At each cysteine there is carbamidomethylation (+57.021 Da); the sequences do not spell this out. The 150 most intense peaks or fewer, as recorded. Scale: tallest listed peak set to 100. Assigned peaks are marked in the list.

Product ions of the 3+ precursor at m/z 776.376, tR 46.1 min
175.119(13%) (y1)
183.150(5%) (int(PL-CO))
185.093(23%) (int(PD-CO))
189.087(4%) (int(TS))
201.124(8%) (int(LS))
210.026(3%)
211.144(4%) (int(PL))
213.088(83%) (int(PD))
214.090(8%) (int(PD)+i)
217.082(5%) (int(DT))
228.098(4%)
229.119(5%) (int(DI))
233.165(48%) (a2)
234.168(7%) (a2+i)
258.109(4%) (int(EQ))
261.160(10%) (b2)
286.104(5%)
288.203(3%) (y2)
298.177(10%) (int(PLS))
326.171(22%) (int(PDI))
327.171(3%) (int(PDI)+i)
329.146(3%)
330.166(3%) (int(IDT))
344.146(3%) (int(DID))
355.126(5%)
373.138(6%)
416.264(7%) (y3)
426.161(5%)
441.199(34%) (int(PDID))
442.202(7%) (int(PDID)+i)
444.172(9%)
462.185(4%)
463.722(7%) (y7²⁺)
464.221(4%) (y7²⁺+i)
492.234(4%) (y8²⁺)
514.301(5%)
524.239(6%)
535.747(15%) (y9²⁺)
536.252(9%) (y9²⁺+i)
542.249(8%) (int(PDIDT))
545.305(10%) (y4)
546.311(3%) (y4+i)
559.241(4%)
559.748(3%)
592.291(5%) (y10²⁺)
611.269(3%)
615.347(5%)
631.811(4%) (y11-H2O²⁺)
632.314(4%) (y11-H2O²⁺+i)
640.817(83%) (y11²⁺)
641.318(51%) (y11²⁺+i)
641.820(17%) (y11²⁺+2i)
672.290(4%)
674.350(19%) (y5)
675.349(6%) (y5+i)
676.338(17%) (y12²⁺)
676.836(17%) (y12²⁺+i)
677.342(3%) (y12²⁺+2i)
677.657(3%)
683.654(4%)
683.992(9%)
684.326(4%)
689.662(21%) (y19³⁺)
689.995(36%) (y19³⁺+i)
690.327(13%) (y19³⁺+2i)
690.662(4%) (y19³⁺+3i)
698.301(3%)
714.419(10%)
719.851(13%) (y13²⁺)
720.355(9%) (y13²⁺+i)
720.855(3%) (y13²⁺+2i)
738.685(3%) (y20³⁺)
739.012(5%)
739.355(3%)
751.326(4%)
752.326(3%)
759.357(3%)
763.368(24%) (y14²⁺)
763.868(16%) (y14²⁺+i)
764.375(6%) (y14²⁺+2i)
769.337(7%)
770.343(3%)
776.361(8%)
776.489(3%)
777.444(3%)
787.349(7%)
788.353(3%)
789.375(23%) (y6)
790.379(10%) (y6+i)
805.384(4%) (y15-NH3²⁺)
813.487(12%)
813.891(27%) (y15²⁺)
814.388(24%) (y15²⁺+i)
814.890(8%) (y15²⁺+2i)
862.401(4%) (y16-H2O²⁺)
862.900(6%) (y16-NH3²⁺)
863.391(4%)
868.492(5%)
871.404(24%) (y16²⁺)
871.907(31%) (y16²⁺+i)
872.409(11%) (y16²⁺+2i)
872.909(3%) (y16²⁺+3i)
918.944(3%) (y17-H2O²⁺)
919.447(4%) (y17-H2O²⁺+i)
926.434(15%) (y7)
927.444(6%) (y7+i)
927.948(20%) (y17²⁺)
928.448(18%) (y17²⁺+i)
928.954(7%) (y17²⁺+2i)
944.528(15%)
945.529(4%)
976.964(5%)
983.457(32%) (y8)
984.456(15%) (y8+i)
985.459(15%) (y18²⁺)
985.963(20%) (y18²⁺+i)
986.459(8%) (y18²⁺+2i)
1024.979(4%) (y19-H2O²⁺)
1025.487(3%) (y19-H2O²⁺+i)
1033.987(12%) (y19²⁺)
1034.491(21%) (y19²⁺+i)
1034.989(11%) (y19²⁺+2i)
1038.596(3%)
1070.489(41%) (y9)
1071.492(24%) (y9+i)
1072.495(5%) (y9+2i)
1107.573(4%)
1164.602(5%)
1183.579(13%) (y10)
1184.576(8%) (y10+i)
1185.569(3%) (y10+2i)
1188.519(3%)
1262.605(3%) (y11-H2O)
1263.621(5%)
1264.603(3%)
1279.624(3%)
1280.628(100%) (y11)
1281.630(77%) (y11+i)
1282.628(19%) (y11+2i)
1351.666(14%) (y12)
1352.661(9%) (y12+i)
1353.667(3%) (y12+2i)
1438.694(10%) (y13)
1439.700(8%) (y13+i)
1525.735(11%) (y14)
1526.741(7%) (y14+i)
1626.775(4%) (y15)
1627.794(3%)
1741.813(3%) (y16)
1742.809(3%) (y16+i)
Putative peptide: LFPDIDTSSAPLSGHDEEQIR 0.99
Elemental formula: C100H155N27O37
Theoretical neutral mass: 2326.1077 Da
Explained intensity: 86%
Backbone bonds with an ion: 20 of 20
Measured neutral mass: 2326.106 Da

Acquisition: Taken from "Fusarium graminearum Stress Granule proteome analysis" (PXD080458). Organism of origin: Fusarium graminearum. Sample details: extract: stress granule-enriched fraction. Protein digestion was performed with trypsin. The instrument was Q Exactive.